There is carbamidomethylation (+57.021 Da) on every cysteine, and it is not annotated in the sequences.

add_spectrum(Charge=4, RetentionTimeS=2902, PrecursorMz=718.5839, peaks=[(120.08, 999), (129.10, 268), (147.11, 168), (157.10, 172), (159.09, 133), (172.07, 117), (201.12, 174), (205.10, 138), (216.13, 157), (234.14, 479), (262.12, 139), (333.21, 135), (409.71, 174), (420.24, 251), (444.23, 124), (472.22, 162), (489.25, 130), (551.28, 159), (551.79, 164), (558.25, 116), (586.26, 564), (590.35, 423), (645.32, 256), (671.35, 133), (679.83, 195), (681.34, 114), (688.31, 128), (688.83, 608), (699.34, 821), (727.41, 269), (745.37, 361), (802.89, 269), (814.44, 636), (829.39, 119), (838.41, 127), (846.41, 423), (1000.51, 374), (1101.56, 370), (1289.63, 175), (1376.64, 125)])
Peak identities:
y1 +K: 147.11
y2 +S: 234.14
y3 +V: 333.21
y4 +S: 420.24
y6 +GL: 590.35
y7 +H: 727.41
y8 +S: 814.44
y9 +W: 1000.51
y10 +T: 1101.56
y10++: 551.28
y12 +GM: 1289.63
y12++: 645.32
y13++ +S: 688.83
y14++ +L: 745.37
y15++ +D: 802.89
y16++ +A: 838.41
y1-H2O: 129.10
y2-H2O: 216.13
y13-H2O++: 679.83
b5-CH4SO: 472.22
b6-CH4SO: 586.26
b7-CH4SO: 699.34
b8-CH4SO: 846.41
a2: 205.10
a3: 262.12
int(NG): 172.07
int(LS): 201.12
int(NIFN): 489.25
imm(F): 120.08
imm(W): 159.09
y10++ isotope: 551.79
First choice: TMGM(ox)VNIFNGDADLSGMTWSHGLSVSK
How sure: 50%
Close rivals: TM(ox)GMVNIFNGDADLSGMTWSHGLSVSK (confidence 40%)
Localization is not certain.
From protein: Serpin B4 (SERPINB4, P48594) | Location: 301-327 | Measured neutral mass: 2870.306 Da

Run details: The sample under study is from Homo sapiens. Peptides were generated by digestion with trypsin. The data were collected using HCD fragmentation.